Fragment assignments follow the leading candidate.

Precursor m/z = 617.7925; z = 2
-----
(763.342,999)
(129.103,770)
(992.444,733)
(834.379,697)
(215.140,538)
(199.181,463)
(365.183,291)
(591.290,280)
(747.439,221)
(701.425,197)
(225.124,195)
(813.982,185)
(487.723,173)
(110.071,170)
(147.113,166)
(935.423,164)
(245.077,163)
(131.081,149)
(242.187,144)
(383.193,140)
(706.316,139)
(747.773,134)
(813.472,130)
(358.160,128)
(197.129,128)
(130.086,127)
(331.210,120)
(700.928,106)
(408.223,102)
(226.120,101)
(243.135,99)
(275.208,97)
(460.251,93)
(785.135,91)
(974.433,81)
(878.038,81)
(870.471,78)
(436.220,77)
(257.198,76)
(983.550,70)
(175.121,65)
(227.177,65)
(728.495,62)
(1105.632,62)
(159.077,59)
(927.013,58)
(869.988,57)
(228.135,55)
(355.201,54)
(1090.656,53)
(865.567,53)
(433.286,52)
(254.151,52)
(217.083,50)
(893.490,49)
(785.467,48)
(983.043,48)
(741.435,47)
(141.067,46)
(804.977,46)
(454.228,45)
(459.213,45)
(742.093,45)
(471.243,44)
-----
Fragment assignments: int. GT-CO (131.081), int. GT-H2O (141.067), int. GT (159.077), y1+ (175.121), a2+ (215.140), b2-H2O+ (225.124), b2+ (243.135), y3+ (331.210), b4-H2O+ (383.193), b5-H2O+ (454.228), y9-H2O++ (459.213), y4+ (460.251), y10-H2O++ (487.723), y5+ (591.290), y6+ (706.316), y7+ (763.342), y8+ (834.379), y9+ (935.423), y10-H2O+ (974.433), y10+ (992.444)
Candidates, best first:
1) ELGTAGDMEGVR	99%
Molecular formula: C49H83N15O20S; Bond coverage: 9 of 11; Protein's organism: Methanococcus maripaludis; Neutral mass: 1233.570 Da

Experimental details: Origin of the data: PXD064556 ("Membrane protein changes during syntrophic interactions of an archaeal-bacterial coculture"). Species listed for the study: Nitratidesulfovibrio vulgaris str. Hildenborough and Methanococcus maripaludis S2. Experimental condition: treatment: monoculture; material: whole cells; medium: CCMA medium, anaerobic, 37 °C; time: stationary phase. Proteins were proteolysed with trypsin. Measured on Orbitrap Exploris 480 (HCD).